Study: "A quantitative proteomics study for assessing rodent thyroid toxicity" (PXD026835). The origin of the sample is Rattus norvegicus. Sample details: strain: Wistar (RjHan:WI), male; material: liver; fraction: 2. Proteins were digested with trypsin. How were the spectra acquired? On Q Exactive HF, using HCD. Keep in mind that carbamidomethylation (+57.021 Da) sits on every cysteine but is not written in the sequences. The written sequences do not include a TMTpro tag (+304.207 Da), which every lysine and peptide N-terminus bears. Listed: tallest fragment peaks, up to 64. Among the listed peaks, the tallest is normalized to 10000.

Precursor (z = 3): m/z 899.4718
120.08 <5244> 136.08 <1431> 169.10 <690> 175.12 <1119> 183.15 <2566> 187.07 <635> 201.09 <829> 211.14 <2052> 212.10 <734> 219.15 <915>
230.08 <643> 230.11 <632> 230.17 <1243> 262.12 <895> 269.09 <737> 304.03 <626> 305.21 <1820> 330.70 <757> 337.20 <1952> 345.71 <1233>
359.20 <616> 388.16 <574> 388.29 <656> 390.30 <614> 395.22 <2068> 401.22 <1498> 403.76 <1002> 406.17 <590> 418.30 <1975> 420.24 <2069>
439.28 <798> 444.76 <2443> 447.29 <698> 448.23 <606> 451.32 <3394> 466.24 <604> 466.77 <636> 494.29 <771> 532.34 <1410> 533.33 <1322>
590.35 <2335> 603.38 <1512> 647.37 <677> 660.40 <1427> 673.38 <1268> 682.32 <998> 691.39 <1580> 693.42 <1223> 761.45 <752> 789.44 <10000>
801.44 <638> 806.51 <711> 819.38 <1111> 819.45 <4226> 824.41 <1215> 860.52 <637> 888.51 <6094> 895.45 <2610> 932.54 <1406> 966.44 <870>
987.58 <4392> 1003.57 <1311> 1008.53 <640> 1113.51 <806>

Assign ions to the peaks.
ion	m/z
y1	175.12
y3	466.24
y5	682.32
y6	819.38
y7	966.44
y8	1113.51
b1	420.24
b2	533.33
b3	590.35
b4	691.39
b5	819.45
b6	932.54
b7	1003.57
y3-18	448.23
b4-18	673.38
b5-18	801.44
immonium F	120.08
immonium Y	136.08
intact tag	305.21

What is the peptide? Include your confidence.
DLGTQLAPIIQEFFHSEQYR
Confidence in the match: 99%

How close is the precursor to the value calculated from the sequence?
The calculated m/z is 899.4716, so the error is +0.2 ppm.